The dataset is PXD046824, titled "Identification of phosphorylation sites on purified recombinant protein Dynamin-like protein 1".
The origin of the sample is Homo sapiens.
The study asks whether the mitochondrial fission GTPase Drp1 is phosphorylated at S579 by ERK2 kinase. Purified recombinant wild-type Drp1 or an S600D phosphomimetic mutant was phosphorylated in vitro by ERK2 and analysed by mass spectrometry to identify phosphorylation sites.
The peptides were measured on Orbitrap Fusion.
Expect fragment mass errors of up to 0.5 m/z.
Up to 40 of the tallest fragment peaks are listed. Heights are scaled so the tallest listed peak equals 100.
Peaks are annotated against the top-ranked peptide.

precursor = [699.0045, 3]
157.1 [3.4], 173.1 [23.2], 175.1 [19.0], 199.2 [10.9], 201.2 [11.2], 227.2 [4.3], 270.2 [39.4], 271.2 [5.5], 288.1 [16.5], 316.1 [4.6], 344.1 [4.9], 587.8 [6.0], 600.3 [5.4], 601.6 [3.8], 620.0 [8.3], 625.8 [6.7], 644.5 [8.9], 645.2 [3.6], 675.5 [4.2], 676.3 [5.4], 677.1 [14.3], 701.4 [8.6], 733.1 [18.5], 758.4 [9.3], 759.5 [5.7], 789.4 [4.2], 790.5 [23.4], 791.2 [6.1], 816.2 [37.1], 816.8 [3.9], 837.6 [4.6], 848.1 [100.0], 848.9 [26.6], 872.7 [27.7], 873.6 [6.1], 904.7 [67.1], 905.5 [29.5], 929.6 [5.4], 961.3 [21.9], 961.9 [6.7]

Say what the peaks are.
677.1,y5
620.0,y10²⁺
676.3,y11²⁺
733.1,y12²⁺
790.5,y13²⁺
848.1,y14²⁺
904.7,y15²⁺
288.1,b3
201.2,b4²⁺
587.8,b11²⁺
270.2,b3-H2O
175.1,y1 or b2
961.3,y16²⁺ or b17²⁺

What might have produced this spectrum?
SSLLDDLLTESEDM(ox)AQRR
Probability: 99%

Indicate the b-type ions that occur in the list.
b3, b4 and b11.

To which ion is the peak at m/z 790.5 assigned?
At m/z 790.5: y13²⁺, corresponding to the last 13 residues (DLLTESEDMAQRR), charge 2+.

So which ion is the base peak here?
At m/z 848.1: y14²⁺, corresponding to the last 14 residues (DDLLTESEDMAQRR), charge 2+.

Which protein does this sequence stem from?
Dynamin-1-like protein (DNM1L, O00429), residues 693 to 710.